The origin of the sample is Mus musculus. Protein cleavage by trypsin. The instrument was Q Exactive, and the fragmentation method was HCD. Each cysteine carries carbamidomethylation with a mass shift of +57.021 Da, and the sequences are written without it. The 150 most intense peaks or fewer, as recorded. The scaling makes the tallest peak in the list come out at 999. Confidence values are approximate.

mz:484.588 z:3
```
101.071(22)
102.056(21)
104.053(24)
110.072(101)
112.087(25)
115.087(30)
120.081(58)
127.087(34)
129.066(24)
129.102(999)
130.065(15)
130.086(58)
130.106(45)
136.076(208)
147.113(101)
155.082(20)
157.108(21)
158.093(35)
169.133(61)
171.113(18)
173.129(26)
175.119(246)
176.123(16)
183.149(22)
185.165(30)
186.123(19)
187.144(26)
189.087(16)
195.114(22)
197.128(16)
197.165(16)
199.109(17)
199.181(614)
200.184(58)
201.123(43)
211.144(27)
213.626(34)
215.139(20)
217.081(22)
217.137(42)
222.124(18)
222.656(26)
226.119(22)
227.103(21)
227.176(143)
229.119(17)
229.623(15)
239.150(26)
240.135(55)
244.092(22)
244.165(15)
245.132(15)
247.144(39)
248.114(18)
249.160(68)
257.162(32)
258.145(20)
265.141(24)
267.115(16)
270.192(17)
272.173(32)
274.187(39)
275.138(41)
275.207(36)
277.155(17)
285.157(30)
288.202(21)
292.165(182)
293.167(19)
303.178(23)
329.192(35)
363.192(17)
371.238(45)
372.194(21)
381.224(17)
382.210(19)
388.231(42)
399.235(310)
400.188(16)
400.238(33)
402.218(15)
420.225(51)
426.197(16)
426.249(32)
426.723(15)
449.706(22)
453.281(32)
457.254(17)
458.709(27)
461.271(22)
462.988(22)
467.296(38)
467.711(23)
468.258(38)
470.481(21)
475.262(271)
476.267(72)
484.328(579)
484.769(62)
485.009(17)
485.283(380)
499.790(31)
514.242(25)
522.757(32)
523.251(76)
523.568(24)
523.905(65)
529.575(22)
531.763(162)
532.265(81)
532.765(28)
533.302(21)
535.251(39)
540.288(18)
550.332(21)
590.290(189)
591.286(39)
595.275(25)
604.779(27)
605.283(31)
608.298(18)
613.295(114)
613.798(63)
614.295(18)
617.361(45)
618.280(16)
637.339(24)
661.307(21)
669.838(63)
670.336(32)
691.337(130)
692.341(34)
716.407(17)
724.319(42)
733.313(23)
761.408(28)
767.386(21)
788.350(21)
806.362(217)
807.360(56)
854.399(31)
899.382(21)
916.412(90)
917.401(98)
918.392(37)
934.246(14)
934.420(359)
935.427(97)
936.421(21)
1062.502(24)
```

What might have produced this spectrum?
LLYKQDTDSNVR (almost certain)

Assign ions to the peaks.
* 101.07 = imm. Q
* 112.09 = imm. R-NH3
* 136.08 = imm. Y
* 157.11 = y1-H2O
* 158.09 = y1-NH3
* 175.12 = y1
* 176.12 = y1 isotope
* 189.09 = DT-CO internal
* 199.18 = a2
* 200.18 = a2 isotope
* 217.08 = DT internal
* 227.18 = b2
* 244.09 = QD internal
* 249.16 = LY-CO internal
* 257.16 = y2-NH3
* 274.19 = y2
* 277.16 = LY internal
* 292.17 = YK internal
* 293.17 = YK internal isotope
* 388.23 = y3
* 420.23 = YKQ internal
* 457.25 = y4-H2O
* 458.71 = y8-H2O^2+
* 467.71 = y8^2+
* 475.26 = y4
* 476.27 = y4 isotope
* 522.76 = y9-H2O^2+
* 523.25 = y9-NH3^2+
* 531.76 = y9^2+
* 532.27 = y9^2+ isotope
* 532.77 = y9^2+ 2nd isotope
* 535.25 = YKQD internal
* 590.29 = y5
* 604.78 = y10-NH3^2+
* 605.28 = y10-NH3^2+ isotope
* 613.30 = y10^2+
* 613.80 = y10^2+ isotope
* 614.30 = y10^2+ 2nd isotope
* 669.84 = y11^2+
* 670.34 = y11^2+ isotope
* 691.34 = y6
* 692.34 = y6 isotope
* 788.35 = y7-H2O
* 806.36 = y7
* 807.36 = y7 isotope
* 916.41 = y8-H2O
* 917.40 = y8-NH3
* 934.42 = y8
* 935.43 = y8 isotope

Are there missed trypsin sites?
1, namely after K4.